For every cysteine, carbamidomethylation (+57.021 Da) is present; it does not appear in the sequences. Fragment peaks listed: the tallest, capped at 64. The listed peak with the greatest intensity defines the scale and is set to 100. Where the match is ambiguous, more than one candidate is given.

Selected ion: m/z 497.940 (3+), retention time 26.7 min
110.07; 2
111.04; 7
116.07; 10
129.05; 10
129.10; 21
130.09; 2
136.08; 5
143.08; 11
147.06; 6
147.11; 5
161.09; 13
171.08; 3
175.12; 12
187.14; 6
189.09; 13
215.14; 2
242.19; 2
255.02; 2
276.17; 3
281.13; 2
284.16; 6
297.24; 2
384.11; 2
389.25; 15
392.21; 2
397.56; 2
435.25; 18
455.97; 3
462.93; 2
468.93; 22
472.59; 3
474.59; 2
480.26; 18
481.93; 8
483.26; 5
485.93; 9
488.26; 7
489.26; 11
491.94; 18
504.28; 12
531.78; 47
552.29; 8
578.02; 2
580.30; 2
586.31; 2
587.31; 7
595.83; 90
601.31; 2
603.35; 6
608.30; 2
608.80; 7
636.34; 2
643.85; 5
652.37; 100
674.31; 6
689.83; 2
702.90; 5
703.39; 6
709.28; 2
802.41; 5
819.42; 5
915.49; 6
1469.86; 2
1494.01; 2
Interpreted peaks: 175.12: y1 +R, 276.17: y2 +T, 389.25: y3 +L, 504.28: y4 +D, 603.35: y5 +V, 819.42: y7 +SE, 488.26: y8(2+) +R, 531.78: y9(2+) +S, 595.83: y10(2+) +K, 397.56: y10(3+), 652.37: y11(2+) +L, 435.25: y11(3+), 702.90: y12(2+) +T, 468.93: y12(3+), 189.09: b2 +ST, 552.29: b10(2+), 587.31: y10-17(2+), 643.85: y11-17(2+), 171.08: b2-18, 284.16: b3-18, 161.09: a2, 491.94: parent-18(3+), 187.14: int TL-28, 215.14: int TL, 242.19: int LK, 703.39: y12(2+) isotope
Candidate sequences: {"STLKSRSEVDLTR": "99%"}
PTMs: none
Formula: C61H110N20O23
Backbone bonds with an ion: 11 of 12
Protein's organism: Homo sapiens
Measured neutral mass: 1490.798 Da
Residues whose order the peaks leave open: S7-E8

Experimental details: Species: Homo sapiens. Proteolysis: trypsin. Dissociation method: HCD.